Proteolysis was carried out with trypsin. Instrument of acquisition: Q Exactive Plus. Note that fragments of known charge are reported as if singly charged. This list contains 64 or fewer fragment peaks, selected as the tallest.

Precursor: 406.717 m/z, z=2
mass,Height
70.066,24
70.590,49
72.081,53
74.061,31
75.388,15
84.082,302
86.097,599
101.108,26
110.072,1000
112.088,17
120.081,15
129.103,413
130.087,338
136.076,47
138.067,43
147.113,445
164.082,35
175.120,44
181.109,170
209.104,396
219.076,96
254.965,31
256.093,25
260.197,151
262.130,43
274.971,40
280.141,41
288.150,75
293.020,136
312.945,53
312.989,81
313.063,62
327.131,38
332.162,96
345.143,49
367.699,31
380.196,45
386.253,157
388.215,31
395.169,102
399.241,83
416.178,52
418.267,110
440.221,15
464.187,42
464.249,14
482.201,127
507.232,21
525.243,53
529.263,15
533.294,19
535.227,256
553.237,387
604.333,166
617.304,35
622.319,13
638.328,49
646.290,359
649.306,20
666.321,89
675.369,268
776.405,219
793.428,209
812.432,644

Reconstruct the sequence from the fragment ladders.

Precursor m/z 406.717 at 2+ works out to 811.419 Da neutral mass.

The y series is read from the C-terminus and starts from water plus a proton (19.018):
y1 147.113: +128.095 = K
y2 260.197: +113.084 = L/I
y4 418.267: +158.070 = a mass that would fit A + S, or G + T
y5 533.294: +115.027 = D
y6 604.333: +71.039 = A
y7 675.369: +71.036 = A
From the last y ion to the intact peptide (MH+): 137.06 = H

b series, N-terminal residue first, counted from a proton (1.007):
b2 209.104: +208.097 = a mass that would fit A + H
b3 280.141: +71.037 = A
b4 395.169: +115.028 = D
b5 482.201: +87.032 = S
b6 553.237: +71.036 = A
b7 666.321: +113.084 = L/I
From the final b ion to the full peptide (MH+, water subtracted): 128.10 = K

The assignment is HAADSALK, and calculation gives its mass as 811.419 Da. Telling L from I takes more than these masses.

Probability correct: 0.99
Interpreted peaks: 84.082 is imm(K-NH3); 86.097 is imm(L/I); 101.108 is imm(K); 110.072 is imm(H); 129.103 is y1-H2O; 130.087 is y1-NH3; 147.113 is y1; 181.109 is a2; 209.104 is b2; 260.197 is y2; 262.130 is b3-H2O; 280.141 is b3; 345.143 is internal-AADS; 395.169 is b4; 418.267 is y4; 464.187 is b5-H2O; 482.201 is b5; 525.243 is a6; 533.294 is y5; 535.227 is b6-H2O; 553.237 is b6; 604.333 is y6; 638.328 is a7; 666.321 is b7; 675.369 is y7; 812.432 is precursor